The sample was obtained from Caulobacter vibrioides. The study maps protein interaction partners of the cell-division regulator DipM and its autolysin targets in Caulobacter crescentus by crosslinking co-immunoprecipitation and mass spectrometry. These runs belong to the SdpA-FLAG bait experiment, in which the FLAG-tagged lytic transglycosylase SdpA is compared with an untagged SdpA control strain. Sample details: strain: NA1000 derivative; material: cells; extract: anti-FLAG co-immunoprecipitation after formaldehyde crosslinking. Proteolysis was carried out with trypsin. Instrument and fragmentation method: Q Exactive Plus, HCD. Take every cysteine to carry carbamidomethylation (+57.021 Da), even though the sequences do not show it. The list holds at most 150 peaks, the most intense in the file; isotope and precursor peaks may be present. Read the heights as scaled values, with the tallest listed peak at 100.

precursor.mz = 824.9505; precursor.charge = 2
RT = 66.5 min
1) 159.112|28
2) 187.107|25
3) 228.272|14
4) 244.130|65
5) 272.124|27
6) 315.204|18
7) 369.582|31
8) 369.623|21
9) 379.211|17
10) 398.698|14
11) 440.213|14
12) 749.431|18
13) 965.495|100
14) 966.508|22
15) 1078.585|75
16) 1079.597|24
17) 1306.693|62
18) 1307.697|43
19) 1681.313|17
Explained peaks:
- y(3) +GFR, 379.211
- y(7), 749.431
- y(9) +SE, 965.495
- y(10) +L, 1078.585
- y(12) +DL, 1306.693
- b(2) +SV, 187.107
- b(3) +G, 244.130
- b(5)-H2O, 440.213
- a(2), 159.112
- GVD internal, 272.124
- y(10) isotope, 1079.597
- y(12) isotope, 1307.697
Rank 1: SVGVDLLSETGIVGFR
Estimated confidence: 90%
Calculated mass: 1647.8832 Da | Error: +2.0 ppm | Share of listed intensity explained: 78% | Species: Caulobacter vibrioides | Neutral mass: 1647.886 Da | Residues the ladder does not order: S1-V2, D5-L6, S8-E9, T10-V13, G14-R16